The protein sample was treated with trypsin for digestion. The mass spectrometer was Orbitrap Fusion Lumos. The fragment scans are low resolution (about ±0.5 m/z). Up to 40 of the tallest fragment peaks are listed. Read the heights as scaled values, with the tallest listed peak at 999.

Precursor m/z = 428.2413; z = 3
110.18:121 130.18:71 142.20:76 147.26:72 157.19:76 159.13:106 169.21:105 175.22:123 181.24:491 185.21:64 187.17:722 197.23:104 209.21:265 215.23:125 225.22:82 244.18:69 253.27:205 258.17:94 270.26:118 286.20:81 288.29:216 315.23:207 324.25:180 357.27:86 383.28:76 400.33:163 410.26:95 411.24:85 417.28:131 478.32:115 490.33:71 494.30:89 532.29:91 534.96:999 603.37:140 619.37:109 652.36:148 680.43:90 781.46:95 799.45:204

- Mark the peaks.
  y1-H2O (157.19); y1 (175.22); a2 (187.17); b2-H2O (197.23); y3++ (209.21); b2 (215.23); y2-H2O (270.26); y2 (288.29); y9+++ (357.27); y7++ or y3-NH3 (400.33); y3 (417.28); y8++ (478.32); y4 (532.29); y9++ (534.96); y5 (603.37); b6 (680.43); y7-H2O (781.46); y7 (799.45)

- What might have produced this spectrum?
  #1 DVLRPVADELR: very high

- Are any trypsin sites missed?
  No site was missed.